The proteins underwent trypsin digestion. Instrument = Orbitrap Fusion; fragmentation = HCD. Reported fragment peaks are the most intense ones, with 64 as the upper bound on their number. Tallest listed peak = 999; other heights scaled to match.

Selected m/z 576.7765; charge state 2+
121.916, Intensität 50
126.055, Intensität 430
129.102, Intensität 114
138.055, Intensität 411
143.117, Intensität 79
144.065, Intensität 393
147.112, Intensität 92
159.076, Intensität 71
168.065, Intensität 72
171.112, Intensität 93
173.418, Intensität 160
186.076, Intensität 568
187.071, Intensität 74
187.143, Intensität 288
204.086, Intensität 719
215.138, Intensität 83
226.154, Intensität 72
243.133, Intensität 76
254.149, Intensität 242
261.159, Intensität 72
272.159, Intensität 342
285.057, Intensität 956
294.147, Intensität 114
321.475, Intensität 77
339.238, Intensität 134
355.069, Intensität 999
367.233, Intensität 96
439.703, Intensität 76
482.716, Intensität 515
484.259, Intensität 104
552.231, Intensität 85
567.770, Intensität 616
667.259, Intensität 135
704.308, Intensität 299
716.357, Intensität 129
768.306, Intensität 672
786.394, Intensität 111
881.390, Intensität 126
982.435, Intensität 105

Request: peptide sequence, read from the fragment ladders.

Precursor (2+) at m/z 576.7765: neutral mass 1151.538 Da.

Reading the y ions from the C-terminus, with water plus a proton (19.018) as the start:
y1 147.112: +128.094 = K
y2 294.147: +147.035 = M(+15.99)
y4 552.231: +258.084 = possibly E + E
y5 667.259: +115.028 = D
y6 768.306: +101.047 = T
y7 881.390: +113.084 = L/I
y8 982.435: +101.045 = T
MH+ exceeds the last y ion by 170.11, corresponding to maybe A + V, or G + L/I; order not shown

Reading from the N-terminal end, the b series starts at a proton (1.007):
b2 171.112: +170.105 = maybe A + V, or G + L/I; order not shown
b3 272.159: +101.047 = T

Reading, N- to C-terminus: {170.105}TLTD{258.084}M(+15.99)K (unresolved stretches are given as masses). I and L are not distinguished.

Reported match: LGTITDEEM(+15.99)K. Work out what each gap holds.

170.105: LG, 170.106 by calculation
258.084: EE, 258.085 by calculation
Whole peptide: calculated 1151.538 Da, measured 1151.538.

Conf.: 99%
Fragment annotation:
m/z 129.102: y_1-H2O
m/z 143.117: a_2
m/z 147.112: y_1
m/z 171.112: b_2
m/z 254.149: b_3-H2O
m/z 272.159: b_3
m/z 294.147: y_2
m/z 367.233: b_4-H2O
m/z 482.716: y_8-H2O++
m/z 552.231: y_4
m/z 567.770: prec-H2O++
m/z 667.259: y_5
m/z 704.308: y_6-CH4SO
m/z 768.306: y_6
m/z 881.390: y_7
m/z 982.435: y_8